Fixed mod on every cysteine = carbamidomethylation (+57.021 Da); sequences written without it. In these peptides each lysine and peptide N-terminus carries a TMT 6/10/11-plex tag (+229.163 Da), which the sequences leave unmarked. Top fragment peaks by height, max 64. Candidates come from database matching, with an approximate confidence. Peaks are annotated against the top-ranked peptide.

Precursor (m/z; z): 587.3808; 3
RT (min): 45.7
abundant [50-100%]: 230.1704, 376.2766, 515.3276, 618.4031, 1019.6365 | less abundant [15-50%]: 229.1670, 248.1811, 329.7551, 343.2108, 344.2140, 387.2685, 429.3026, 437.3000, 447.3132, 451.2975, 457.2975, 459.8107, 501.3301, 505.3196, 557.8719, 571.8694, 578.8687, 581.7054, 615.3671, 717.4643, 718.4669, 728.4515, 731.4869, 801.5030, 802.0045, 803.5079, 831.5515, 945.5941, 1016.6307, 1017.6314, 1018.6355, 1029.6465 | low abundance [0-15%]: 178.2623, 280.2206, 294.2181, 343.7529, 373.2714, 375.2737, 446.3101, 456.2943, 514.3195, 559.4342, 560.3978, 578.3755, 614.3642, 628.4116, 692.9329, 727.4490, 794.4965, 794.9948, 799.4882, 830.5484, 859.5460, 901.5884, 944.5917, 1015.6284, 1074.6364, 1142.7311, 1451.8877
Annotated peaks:
| m/z | ion |
|---|---|
| 230.1704 | intact tag |
| 294.2181 | b1^2 |
| 343.7529 | b2^2 |
| 376.2766 | y1 |
| 387.2685 | b3^2 |
| 451.2975 | b4^2 |
| 505.3196 | y2 |
| 515.3276 | b5^2 |
| 559.4342 | a1 |
| 571.8694 | b6^2 |
| 581.7054 | precursor-17^3 |
| 618.4031 | y3 |
| 628.4116 | b7^2 |
| 692.9329 | b8^2 |
| 731.4869 | y4 |
| 859.5460 | y5 |
| 901.5884 | b4 |
| 1029.6465 | b5 |
| 1074.6364 | y7 |
| 1142.7311 | b6 |
Leading candidate: KVSQQILEK - 99%
Mods: only the fixed ones
Molecular formula: C71[13C]12H145N16[15N]3O21
Theoretical neutral mass: 1759.1176 Da
Precursor mass error: +1.7 ppm
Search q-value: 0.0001
Observed mass: 1759.121 Da

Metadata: Sample organism: Cricetulus griseus. Conditions of this sample: tmt channels: CHO-K1-IgG cells, CHL-YN-IgG cells, lung tissue (triplicates); fraction: 24. enzyme=trypsin. Fragmentation: HCD; instrument: Orbitrap Fusion Lumos.